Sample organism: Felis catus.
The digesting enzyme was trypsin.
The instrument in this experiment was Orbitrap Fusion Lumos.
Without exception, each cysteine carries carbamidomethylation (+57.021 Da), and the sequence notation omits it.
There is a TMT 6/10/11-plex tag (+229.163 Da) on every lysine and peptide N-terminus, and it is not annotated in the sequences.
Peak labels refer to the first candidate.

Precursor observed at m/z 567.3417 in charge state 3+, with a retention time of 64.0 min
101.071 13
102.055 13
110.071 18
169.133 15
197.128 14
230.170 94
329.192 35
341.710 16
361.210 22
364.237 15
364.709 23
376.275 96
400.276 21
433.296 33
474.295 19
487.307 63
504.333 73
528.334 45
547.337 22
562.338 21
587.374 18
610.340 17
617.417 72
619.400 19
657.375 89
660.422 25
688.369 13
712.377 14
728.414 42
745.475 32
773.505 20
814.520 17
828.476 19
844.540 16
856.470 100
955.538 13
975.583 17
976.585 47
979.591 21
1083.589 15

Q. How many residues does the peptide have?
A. A total of 11 residues.

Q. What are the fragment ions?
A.
376.275	y1 +K
504.333	y2 +Q
617.417	y3 +L
745.475	y4 +Q
844.540	y5 +V
400.276	b2 +GI
528.334	b3 +Q
657.375	b4 +E
728.414	b5 +A
856.470	b6 +Q
955.538	b7 +V
1083.589	b8 +Q
487.307	y2-NH3
828.476	a6
101.071	Imm-Q
102.055	Imm-E
230.170	whole tag

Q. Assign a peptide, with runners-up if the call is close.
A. GIQEAQVQLQK (99%)

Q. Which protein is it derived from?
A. Pyridoxal-dependent decarboxylase domain-containing protein 1 (PDXDC1, A0ABI7Y0Y9), residues 643 to 653.